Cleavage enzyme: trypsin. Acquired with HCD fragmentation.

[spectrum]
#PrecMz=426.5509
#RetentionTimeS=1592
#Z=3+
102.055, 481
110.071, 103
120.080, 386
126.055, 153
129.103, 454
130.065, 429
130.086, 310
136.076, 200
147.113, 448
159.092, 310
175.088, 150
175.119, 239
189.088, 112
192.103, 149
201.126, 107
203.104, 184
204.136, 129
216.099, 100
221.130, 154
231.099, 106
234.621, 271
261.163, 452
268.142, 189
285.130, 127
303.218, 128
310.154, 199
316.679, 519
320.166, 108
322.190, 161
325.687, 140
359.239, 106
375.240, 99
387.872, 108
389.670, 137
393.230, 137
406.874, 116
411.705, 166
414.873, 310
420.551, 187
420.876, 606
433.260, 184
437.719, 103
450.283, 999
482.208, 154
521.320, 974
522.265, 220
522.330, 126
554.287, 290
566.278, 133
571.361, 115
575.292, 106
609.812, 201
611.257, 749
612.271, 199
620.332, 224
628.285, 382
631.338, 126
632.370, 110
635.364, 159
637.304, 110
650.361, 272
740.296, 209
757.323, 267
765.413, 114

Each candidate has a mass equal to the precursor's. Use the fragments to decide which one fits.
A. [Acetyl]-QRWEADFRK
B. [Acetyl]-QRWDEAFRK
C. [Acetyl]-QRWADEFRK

B, namely [Acetyl]-QRWDEAFRK.

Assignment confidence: confident
Peak identities: 147.113 y1, 303.218 y2, 450.283 y3, 521.320 y4, 261.163 y4 2+, 650.361 y5, 325.687 y5 2+, 554.287 y8 2+, 628.285 b4, 757.323 b5, 566.278 b8 2+, 129.103 y1-H2O, 130.086 y1-NH3, 433.260 y3-NH3, 316.679 y5-H2O 2+, 310.154 b2-NH3, 611.257 b4-NH3, 740.296 b5-NH3, 420.551 prec-H2O 3+, 420.876 prec-NH3 3+, 102.055 Imm-E, 120.080 Imm-F, 159.092 Imm-W